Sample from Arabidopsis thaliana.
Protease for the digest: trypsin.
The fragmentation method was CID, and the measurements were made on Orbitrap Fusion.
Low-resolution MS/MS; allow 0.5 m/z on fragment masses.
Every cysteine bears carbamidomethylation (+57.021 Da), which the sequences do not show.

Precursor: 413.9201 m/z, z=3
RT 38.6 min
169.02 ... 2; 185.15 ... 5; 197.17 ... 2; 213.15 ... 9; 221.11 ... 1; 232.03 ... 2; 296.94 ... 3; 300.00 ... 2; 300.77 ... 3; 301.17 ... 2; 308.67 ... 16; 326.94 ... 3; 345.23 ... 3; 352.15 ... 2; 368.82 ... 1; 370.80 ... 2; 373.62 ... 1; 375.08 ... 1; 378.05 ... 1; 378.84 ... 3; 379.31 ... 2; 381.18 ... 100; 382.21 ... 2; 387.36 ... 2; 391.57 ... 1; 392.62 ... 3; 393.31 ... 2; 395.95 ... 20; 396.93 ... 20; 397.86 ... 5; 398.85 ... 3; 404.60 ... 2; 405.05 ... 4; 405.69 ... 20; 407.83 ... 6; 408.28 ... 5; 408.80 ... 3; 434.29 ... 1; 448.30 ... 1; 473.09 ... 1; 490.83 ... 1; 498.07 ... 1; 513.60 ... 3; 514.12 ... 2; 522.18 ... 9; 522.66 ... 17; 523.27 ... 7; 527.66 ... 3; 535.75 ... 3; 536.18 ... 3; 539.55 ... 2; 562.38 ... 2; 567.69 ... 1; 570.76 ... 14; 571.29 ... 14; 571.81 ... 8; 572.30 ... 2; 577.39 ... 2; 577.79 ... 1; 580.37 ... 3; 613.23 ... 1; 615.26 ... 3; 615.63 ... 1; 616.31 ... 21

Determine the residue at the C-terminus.
Arginine, R.

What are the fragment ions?
345.23: y3
522.66: y10^2+
570.76: y11^2+
381.18: y11^3+ or b4-18

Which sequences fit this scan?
{"VPSDKVGVIIGR": 0.95}

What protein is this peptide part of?
(thale cress) hypothetical protein (AT9943_LOCUS2835, A0A7G2DXR5), residues 319 to 330; number of other genes with the same peptide: 5.

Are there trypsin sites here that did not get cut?
1, after K5.

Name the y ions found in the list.
y3, y10 and y11.

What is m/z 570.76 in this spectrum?
What appears at m/z 570.76 is y11^2+, namely the last 11 residues (PSDKVGVIIGR), charge 2+.